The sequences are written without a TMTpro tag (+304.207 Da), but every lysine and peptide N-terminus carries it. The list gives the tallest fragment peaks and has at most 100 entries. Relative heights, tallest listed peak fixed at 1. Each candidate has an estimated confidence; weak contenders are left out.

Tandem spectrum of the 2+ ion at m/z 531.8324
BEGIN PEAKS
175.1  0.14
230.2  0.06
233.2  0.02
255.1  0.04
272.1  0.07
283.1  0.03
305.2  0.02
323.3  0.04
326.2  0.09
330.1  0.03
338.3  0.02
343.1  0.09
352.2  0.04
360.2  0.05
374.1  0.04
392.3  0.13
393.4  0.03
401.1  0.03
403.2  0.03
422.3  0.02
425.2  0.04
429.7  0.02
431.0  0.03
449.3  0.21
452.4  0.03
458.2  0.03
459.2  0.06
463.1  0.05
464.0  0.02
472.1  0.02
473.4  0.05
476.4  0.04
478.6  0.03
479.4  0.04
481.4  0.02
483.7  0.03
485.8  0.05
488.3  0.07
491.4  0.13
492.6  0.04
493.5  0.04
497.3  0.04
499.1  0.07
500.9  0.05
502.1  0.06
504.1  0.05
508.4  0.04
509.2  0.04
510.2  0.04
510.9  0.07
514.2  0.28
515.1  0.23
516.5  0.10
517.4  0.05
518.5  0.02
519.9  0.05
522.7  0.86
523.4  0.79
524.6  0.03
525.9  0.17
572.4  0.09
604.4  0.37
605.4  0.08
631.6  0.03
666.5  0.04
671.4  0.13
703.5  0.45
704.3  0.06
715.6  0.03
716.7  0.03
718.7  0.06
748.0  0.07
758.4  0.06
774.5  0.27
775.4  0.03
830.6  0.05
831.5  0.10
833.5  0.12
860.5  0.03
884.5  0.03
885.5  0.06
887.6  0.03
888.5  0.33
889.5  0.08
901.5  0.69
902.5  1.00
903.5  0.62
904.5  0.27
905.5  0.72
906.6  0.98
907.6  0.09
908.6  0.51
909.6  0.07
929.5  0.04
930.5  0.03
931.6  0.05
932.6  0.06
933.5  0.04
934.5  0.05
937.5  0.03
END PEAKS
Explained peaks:
175.1  y1
272.1  y2-NH3
343.1  y3-NH3
360.2  y3
392.3  b1
393.4  b1 M+1
459.2  y4
473.4  b2-H2O
491.4  b2
522.7  precursor-H2O++
572.4  y5
604.4  b3
605.4  b3 M+1
671.4  y6
703.5  b4
704.3  b4 M+1
774.5  b5
775.4  b5 M+1
888.5  b6
889.5  b6 M+1
Match: SVLVANR [0.98]
Chemical formula: C40[13C]7H84N12[15N]2O13
Theoretical neutral mass: 1061.6518 Da
Mass error: -1.4 ppm
From protein: Pyruvate carboxylase (Pcb, Q0E9E2)
Protein positions: 41-47
Organism: Drosophila melanogaster
Observed mass: 1061.650 Da
Order not shown by the fragments: none

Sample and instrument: Sample organism: Drosophila melanogaster. The study maps proteins in proximity to the receptor tyrosine kinase Alk in the Drosophila larval brain by in vivo proximity labelling with BirA*, TurboID and miniTurbo fused to endogenous Alk via CRISPR/Cas9 knock-in. Biotinylated proteins were enriched on streptavidin and quantified by multiplexed TMTpro LC-MS/MS against control brains. Experimental condition: material: larval brain; extract: streptavidin pull-down of biotinylated proteins. The digest was prepared with trypsin. Setup: Orbitrap Fusion Lumos, CID. Low-resolution MS/MS; allow 0.5 m/z on fragment masses.